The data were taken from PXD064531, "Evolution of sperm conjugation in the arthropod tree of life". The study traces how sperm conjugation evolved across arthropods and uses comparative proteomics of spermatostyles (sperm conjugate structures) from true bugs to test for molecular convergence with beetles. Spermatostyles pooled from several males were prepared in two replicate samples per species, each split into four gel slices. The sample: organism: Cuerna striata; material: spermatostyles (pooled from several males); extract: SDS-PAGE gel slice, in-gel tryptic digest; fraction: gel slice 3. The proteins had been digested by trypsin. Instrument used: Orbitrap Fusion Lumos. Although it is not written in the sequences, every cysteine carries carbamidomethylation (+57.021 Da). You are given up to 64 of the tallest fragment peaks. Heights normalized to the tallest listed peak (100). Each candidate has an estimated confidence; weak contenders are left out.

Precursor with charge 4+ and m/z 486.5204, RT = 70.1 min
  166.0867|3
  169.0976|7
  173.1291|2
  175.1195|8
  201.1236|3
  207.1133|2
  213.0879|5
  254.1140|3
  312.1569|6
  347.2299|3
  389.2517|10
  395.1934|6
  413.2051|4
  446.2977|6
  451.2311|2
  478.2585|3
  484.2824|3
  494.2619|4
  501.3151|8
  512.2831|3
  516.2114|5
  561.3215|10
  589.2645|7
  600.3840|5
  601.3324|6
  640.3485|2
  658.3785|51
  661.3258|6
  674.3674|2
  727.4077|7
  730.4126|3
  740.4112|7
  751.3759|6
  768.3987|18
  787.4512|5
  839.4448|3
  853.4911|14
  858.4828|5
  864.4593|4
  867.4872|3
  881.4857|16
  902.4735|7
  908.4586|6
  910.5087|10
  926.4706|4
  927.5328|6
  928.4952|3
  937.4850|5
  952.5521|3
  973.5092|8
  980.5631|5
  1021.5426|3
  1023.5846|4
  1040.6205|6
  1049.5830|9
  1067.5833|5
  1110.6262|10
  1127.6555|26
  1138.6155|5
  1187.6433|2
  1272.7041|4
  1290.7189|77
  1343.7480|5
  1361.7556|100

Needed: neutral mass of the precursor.
Mass (neutral) 1942.052 Da, computed as (m/z − 1.00728) × 4.

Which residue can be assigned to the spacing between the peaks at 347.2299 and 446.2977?
The gap comes to 99.0678. The residue that fits is valine (V), residue mass 99.0684.

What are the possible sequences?
#1 KRPEEQIVSAFPDVTVK | secure

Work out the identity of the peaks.
mz,ion
347.2299,y3+
446.2977,y4+
561.3215,y5+
658.3785,y6+
640.3485,b5+
768.3987,b6+
881.4857,b7+
980.5631,b8+
1067.5833,b9+
1138.6155,b10+
858.4828,y8-H2O+
312.1569,b5-NH3++
751.3759,b6-NH3+
864.4593,b7-NH3+
1049.5830,b9-H2O+
740.4112,a6+
853.4911,a7+
1110.6262,a10+
413.2051,internal-PDVT

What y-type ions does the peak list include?
y3, y4, y5 and y6.

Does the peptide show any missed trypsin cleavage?
Missed cleavage count: 1; located after K1.